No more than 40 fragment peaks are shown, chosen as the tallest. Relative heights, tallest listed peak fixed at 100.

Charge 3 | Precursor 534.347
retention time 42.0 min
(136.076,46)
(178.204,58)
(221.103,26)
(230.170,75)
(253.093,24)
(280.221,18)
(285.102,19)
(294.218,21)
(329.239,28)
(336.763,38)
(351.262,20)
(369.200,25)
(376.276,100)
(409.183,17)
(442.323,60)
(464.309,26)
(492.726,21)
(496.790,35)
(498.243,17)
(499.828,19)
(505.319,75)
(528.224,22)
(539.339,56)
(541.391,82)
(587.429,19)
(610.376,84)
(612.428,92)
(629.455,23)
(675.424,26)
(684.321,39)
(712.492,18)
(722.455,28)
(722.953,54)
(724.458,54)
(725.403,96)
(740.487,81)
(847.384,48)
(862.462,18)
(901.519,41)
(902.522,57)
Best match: [TMT6plex]-K[TMT6plex]IPEAVEK[TMT6plex]
Estimated probability: 0.99
Mods: a TMT 6/10/11-plex tag on the N-terminus, a TMT 6/10/11-plex tag on K1 and a TMT 6/10/11-plex tag on K8
Formula: C65[13C]12H132N13[15N]3O19
Calculated mass: 1600.0168 Da
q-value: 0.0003
Organism: Mus musculus
Precursor neutral mass: 1600.019 Da
Order not fixed by the main ion series: P3-E4, A5-V6
Peak identities:
(136.076,46) <?>
(178.204,58) <?>
(221.103,26) <?>
(230.170,75) <whole tag>
(253.093,24) <?>
(280.221,18) <?>
(285.102,19) <?>
(294.218,21) <b1++>
(329.239,28) <?>
(336.763,38) <?>
(351.262,20) <?>
(369.200,25) <?>
(376.276,100) <y1>
(409.183,17) <?>
(442.323,60) <?>
(464.309,26) <?>
(492.726,21) <?>
(496.790,35) <?>
(498.243,17) <?>
(499.828,19) <?>
(505.319,75) <y2>
(528.224,22) <?>
(539.339,56) <?>
(541.391,82) <?>
(587.429,19) <b1>
(610.376,84) <?>
(612.428,92) <?>
(629.455,23) <?>
(675.424,26) <y4>
(684.321,39) <?>
(712.492,18) <?>
(722.455,28) <?>
(722.953,54) <?>
(724.458,54) <?>
(725.403,96) <?>
(740.487,81) <?>
(847.384,48) <?>
(862.462,18) <?>
(901.519,41) <y6>
(902.522,57) <?>
Probable second peptide in the scan: [TMT6plex]-VLVAQHDAYK[TMT6plex] (3+, m/z 534.65): b2 442.323, y2 539.339, b3 541.391, y3 610.376, b4 612.428, y4 725.403, b5 740.487, y5 862.462

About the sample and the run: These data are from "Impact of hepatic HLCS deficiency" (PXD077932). Sampled organism(s): Mus musculus. Sample details: run type: fraction series; material: liver; genotype: Hlcs floxed; time: 24 h fasted; tmt mix: eGFP-injected control and iCre-injected Hlcs liver knockout; fraction: 9. Digested with trypsin. The instrument in this experiment was Orbitrap Fusion Lumos; ions were fragmented by HCD.